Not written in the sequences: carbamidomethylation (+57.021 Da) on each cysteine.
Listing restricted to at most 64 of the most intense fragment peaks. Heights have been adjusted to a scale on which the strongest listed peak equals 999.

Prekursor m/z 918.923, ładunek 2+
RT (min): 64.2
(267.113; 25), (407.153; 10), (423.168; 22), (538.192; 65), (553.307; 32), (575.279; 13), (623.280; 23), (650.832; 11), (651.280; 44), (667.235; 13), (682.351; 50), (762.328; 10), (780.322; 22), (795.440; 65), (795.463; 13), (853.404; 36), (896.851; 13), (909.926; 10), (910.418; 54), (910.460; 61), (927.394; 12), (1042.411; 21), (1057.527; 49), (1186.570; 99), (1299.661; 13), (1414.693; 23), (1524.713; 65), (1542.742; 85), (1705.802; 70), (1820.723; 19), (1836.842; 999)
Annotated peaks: 1836.842 [prec] | 1186.570 [y9] | 1542.742 [y12] | 1705.802 [y13] | 1524.713 [y12-H2O] | 795.440 [y6] | 538.192 [b4] | 910.460 [y7] | 910.418 [prec-NH3 2+] | 682.351 [y5] | 1057.527 [y8] | 651.280 [b5] | 853.404 [y13 2+] | 553.307 [y4] | 267.113 [a2] | 623.280 [a5] | 1414.693 [y11] | 780.322 [b6] | 423.168 [b3] | 1042.411 [b8] | 1299.661 [y10] | 927.394 [b7] | 909.926 [prec-H2O 2+] | 407.153 [internal YQD]
Possible peptides:
* MYQDIEFDLESYKR - 99%
Modified residues: none | Molecular formula: C82H121N19O27S | Theoretical neutral mass: 1835.8400 Da | Intensity explained: 96% | Backbone bonds with an ion: 10 of 13 | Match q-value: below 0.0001 | Neutral mass: 1835.831 Da | Order taken from the database: S11-R14

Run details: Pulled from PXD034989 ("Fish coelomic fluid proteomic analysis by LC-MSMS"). Cleavage enzyme: trypsin. Run on timsTOF Pro.